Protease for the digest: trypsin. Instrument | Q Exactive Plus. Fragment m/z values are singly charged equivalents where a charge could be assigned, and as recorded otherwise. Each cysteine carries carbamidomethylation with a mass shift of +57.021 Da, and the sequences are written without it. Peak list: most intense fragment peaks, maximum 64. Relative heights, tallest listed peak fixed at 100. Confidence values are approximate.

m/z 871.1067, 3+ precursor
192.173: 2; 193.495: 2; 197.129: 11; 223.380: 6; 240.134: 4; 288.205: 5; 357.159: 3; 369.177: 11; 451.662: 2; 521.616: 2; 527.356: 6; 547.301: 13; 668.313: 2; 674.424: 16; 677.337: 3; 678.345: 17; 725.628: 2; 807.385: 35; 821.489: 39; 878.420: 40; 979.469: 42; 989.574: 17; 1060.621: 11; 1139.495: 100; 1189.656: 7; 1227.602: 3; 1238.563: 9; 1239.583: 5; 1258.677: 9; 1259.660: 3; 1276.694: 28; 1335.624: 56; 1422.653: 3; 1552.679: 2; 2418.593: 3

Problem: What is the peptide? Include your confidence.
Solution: KTILAFFPAAESPVCTAEMCVIR (near certain)

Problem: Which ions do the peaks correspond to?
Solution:
1139.495 y9
1335.624 y11
979.469 y8
878.420 y7
821.489 b7
807.385 y6
1276.694 b12
678.345 y5
989.574 b9
674.424 b6
547.301 y4
369.177 internal PAAE
197.129 internal PV
1060.621 b10
1238.563 y10
1258.677 b12-H2O
1189.656 b11
527.356 b5
288.205 y2
240.134 internal PAA
357.159 internal PVC
1259.660 b12-NH3
1422.653 y12
668.313 y11(2+)

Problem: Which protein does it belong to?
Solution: Alkyl hydroperoxide reductase (NVIE_013750, A0A060HG58), residues 46 to 68.

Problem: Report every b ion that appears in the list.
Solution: b5, b6, b7, b9, b10, b11 and b12.

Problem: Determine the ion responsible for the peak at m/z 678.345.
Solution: m/z 678.345 = y5; the last 5 residues (MCVIR), charge 1+.

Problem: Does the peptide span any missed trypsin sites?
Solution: 1 in total, after K1.